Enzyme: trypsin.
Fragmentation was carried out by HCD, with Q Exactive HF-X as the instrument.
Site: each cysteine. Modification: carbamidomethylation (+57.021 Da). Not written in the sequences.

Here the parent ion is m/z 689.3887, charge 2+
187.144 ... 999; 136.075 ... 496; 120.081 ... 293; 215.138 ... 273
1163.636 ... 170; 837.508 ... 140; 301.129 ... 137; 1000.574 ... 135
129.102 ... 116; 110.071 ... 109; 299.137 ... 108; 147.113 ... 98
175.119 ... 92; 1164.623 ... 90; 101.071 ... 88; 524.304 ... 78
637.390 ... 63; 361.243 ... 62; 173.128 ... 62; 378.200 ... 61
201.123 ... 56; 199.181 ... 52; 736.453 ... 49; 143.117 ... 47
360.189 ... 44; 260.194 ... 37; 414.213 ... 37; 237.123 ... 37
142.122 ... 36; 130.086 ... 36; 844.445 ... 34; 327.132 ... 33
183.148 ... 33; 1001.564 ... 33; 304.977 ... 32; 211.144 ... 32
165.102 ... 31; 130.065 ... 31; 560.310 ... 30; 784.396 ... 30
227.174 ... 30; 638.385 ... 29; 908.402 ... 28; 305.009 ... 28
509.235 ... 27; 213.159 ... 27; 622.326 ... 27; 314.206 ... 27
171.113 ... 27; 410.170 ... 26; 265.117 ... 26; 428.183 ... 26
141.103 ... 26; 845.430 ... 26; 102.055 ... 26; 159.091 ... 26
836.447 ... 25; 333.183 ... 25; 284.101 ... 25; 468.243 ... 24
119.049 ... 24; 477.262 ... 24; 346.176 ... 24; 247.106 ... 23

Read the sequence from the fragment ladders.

The precursor m/z of 689.3887 at charge 2+ translates to a neutral mass of 1376.763 Da.

y ladder as read from the C-terminus, with water plus a proton (19.018) as the base:
y1 147.113: +128.095 = K
y2 260.194: +113.081 = L/I
y3 361.243: +101.049 = T
y4 524.304: +163.061 = Y
y5 637.390: +113.086 = L/I
y6 736.453: +99.063 = V
y7 837.508: +101.055 = T
y8 1000.574: +163.066 = Y
y9 1163.636: +163.062 = Y
Step from the last y ion to MH+: 214.13 = perhaps L/I + T (order unknown)

Take a proton (1.007) as the start and read the b series from the N-terminus:
b2 215.138: +214.131 = perhaps L/I + T (order unknown)
b3 378.200: +163.062 = Y

These singly charged ions give only part of the sequence: [214.131]YYTVLYTLK. Mass does not tell L from I, so L stands for either.

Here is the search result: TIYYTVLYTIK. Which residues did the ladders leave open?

214.131 Da is TI, whose residues add up to 214.132.
Total: 1376.759 Da calculated, 1376.763 Da from the precursor.

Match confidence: 99%
Identified fragments:
129.102,y1-H2O
130.086,y1-NH3
136.075,immonium Y
147.113,y1
173.128,TV-CO internal
187.144,a2
201.123,TV internal
213.159,VL internal
215.138,b2
237.123,YT-CO internal
247.106,YT-H2O internal
260.194,y2
265.117,YT internal
299.137,YY-CO internal
314.206,TVL internal
327.132,YY internal
360.189,b3-H2O
361.243,y3
378.200,b3
410.170,YYT-H2O internal
428.183,YYT internal
524.304,y4
637.390,y5
736.453,y6
836.447,b7-H2O
837.508,y7
1000.574,y8
1163.636,y9